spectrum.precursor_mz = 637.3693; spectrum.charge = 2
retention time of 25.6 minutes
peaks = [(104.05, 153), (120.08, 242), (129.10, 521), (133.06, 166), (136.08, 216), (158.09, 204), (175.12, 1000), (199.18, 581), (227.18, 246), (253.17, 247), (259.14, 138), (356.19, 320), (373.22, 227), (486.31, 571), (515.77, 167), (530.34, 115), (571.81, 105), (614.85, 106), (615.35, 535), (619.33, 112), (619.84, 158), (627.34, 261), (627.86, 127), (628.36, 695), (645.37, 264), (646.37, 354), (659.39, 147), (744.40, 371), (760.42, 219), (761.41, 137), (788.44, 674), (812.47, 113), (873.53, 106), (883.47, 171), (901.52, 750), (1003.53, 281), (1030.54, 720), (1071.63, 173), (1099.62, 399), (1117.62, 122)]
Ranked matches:
#1 LIFREELPTR, probability 0.99
Modified residues: none | Intensity explained: 70% | Backbone bonds with an ion: 6 of 9 | From protein: Cell division ATP-binding protein FtsE (ftsE, A0A1M6C234) | Protein positions: 47-56
Peaks accounted for: {"120.08": "Imm-F", "158.09": "y(1)-NH3", "175.12": "y(1)", "199.18": "a(2)", "227.18": "b(2)", "259.14": "y(2)-NH3", "356.19": "y(3)-NH3", "373.22": "y(3)", "486.31": "y(4)", "515.77": "y(8)-NH3++", "530.34": "b(4)", "615.35": "y(5)", "628.36": "prec-H2O++", "659.39": "b(5)", "744.40": "y(6)", "788.44": "b(6)", "873.53": "a(7)", "883.47": "y(7)-NH3", "901.52": "b(7)", "1030.54": "y(8)-NH3", "1071.63": "a(9)", "1099.62": "b(9)"}

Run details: Sample origin: Desulfofundulus sp. TPOSR. Conditions of this sample: strain: TPOSR (DSM 110707); genome: GCF_011393055.1; material: cells; treatment: lactate (20 mM) as electron donor; time: mid-exponential phase. The protease here was trypsin. Data were collected with HCD fragmentation on Orbitrap Exploris 480.